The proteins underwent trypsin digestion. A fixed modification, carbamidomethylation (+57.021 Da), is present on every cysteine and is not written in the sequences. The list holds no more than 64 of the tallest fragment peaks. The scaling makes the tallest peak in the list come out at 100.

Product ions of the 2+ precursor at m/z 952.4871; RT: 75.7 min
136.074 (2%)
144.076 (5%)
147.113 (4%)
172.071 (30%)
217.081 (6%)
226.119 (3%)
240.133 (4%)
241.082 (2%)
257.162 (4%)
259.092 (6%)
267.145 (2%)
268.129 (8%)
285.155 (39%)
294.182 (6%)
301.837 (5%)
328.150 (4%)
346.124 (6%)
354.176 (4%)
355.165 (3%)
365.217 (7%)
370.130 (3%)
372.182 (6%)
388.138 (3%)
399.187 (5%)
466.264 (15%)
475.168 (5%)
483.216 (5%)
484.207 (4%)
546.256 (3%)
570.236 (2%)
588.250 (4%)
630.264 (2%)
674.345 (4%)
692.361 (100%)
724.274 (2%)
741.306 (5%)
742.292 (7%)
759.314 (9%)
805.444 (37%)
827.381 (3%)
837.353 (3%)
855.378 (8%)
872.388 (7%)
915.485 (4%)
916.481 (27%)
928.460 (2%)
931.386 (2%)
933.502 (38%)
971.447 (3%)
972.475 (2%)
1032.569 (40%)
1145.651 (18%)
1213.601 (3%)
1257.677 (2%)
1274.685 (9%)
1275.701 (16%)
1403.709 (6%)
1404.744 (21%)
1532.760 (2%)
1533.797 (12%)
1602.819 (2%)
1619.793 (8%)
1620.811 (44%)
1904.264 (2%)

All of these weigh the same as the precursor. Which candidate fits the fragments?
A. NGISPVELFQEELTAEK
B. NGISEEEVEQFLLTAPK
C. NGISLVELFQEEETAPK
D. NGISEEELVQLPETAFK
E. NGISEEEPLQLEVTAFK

D = NGISEEELVQLPETAFK. Matches among the b and y ions: 6 for A, 10 for B, 7 for C, 17 for D and 13 for E.

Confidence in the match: 99%
Assigned peaks:
144.076: a2
147.113: y1
172.071: b2
217.081: int SE
241.082: int EE-H2O
257.162: a3
259.092: int EE
267.145: b3-H2O
268.129: b3-NH3
285.155: b3
294.182: y2
328.150: int PET
346.124: int SEE
354.176: b4-H2O
355.165: b4-NH3
365.217: y3
372.182: b4
399.187: int PETA
466.264: y4
475.168: int SEEE
483.216: b5-H2O
484.207: b5-NH3
546.256: int PETAF
630.264: b6
674.345: y6-H2O
692.361: y6
741.306: b7-H2O
742.292: b7-NH3
759.314: b7
805.444: y7
855.378: b8-NH3
872.388: b8
915.485: y8-H2O
916.481: y8-NH3
933.502: y8
1032.569: y9
1145.651: y10
1257.677: y11-NH3
1274.685: y11
1619.793: y14